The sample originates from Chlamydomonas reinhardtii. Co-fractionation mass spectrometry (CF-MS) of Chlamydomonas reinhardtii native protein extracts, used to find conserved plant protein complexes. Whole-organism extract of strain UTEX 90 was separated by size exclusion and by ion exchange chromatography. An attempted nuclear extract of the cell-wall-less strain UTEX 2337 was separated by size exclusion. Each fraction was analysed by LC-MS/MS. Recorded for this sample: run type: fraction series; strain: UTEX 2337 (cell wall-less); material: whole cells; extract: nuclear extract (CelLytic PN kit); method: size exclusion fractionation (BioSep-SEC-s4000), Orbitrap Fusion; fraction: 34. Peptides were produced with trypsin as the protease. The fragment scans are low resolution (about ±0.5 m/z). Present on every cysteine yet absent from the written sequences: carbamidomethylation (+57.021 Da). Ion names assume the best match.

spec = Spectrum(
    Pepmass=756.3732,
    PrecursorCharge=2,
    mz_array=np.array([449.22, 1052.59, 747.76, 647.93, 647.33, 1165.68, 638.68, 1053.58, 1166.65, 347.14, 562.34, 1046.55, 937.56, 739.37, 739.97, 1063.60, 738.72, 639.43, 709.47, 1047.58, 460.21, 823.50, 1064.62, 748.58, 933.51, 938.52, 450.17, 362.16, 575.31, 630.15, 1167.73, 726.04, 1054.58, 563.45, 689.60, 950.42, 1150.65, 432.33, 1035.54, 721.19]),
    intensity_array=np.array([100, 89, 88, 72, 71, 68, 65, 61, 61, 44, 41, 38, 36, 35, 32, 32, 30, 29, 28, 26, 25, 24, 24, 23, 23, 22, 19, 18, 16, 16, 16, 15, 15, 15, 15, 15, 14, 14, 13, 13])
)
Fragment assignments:
m/z 362.16: y3+ +NTK
m/z 449.22: y4+ +S
m/z 562.34: y5+ +L
m/z 709.47: y6+ +F
m/z 823.50: y7+ +N
m/z 937.56: y8+ +N
m/z 1052.59: y9+ +D
m/z 1165.68: y10+ +L
m/z 647.33: y11++ +Q
m/z 721.19: y12++ +F
m/z 347.14: b3+ +AFQ
m/z 575.31: b5+ +LD
m/z 950.42: b8+ +NNF
m/z 1063.60: b9+ +L
m/z 1150.65: b10+ +S
m/z 1035.54: y9-NH3+
m/z 933.51: b8-NH3+
m/z 1046.55: b9-NH3+
m/z 432.33: a4+ or y4-NH3+
m/z 460.21: b4+ or y8-H2O++
m/z 747.76: p-H2O++
m/z 450.17: y4+ 13C
m/z 563.45: y5+ 13C
m/z 938.52: y8+ 13C
m/z 1047.58: b9-NH3+ 13C
m/z 1053.58: y9+ 13C
m/z 1064.62: b9+ 13C
m/z 1166.65: y10+ 13C
Candidates:
1. AFQLDNNFLSNTK - firm, 99%
Modified residues: none
Chemical formula: C67H102N18O22
Mass error: -6.5 ppm
Bond coverage: 10 of 12
Organism: Chlamydomonas reinhardtii
Precursor neutral mass: 1510.732 Da
Stretches of unproven order: N11-K13